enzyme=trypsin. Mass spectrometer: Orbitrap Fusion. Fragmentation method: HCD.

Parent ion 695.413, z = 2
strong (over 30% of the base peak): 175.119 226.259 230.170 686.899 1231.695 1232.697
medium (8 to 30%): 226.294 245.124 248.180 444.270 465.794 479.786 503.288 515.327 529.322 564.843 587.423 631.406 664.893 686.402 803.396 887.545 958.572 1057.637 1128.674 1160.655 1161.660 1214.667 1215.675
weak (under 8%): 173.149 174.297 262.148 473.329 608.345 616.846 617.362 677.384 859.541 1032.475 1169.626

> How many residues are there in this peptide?
Its length is 9 residues.

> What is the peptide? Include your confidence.
[TMT6plex]-K[TMT6plex]GNEAVASR
Estimated probability: 98%
Lower-ranked matches: none

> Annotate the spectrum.
ion	m/z
y1	175.119
whole tag	230.170
y2-NH3	245.124
y2	262.148
b4^2	444.270
b5^2	479.786
y5	503.288
b6^2	529.322
b7^2	564.843
b1	587.423
precursor-H2O^2	686.402
precursor-NH3^2	686.899
y8	803.396
a4	859.541
b4	887.545
b5	958.572
b6	1057.637
b7	1128.674